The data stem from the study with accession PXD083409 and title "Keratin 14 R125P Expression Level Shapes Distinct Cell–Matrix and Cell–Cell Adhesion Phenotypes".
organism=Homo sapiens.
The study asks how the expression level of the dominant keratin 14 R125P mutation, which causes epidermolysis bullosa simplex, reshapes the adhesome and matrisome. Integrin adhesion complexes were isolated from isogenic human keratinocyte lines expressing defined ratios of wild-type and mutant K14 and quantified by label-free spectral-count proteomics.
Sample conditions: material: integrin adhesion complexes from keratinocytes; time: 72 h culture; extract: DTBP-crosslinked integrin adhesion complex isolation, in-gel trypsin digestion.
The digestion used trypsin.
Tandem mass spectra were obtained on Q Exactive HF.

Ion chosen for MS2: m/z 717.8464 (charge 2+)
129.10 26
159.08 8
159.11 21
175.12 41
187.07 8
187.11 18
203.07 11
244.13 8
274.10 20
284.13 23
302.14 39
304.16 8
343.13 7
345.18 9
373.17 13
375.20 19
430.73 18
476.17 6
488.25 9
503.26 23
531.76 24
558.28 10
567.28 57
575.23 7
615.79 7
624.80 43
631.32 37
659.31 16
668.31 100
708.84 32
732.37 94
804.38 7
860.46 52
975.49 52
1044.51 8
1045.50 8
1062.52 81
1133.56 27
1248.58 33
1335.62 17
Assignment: VSDASDKTQQAER
How sure: 99%
Mods: none
Formula: C56H95N19O25
Monoisotopic mass: 1433.6746 Da
Mass error: +2.5 ppm
Intensity explained: 96%
Bond coverage: 12 of 12
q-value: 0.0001
Source protein: Laminin subunit gamma-2 (LAMC2, Q13753)
Order not shown by the fragments: none
Labelled peaks:
- 159.08: int AS
- 159.11: a2
- 175.12: y1
- 187.07: int DA
- 187.11: b2
- 203.07: int SD
- 244.13: int DK
- 274.10: int SDA
- 284.13: b3-18
- 302.14: b3
- 304.16: y2
- 345.18: a4
- 373.17: b4
- 375.20: y3
- 430.73: y7^2
- 488.25: y8^2
- 503.26: y4
- 531.76: y9^2
- 558.28: y10-18^2
- 567.28: y10^2
- 575.23: b6
- 615.79: y11-18^2
- 624.80: y11^2
- 631.32: y5
- 659.31: y12-18^2
- 668.31: y12^2
- 708.84: parent-18^2
- 732.37: y6
- 804.38: b8
- 860.46: y7
- 975.49: y8
- 1044.51: y9-18
- 1045.50: y9-17
- 1062.52: y9
- 1133.56: y10
- 1248.58: y11
- 1335.62: y12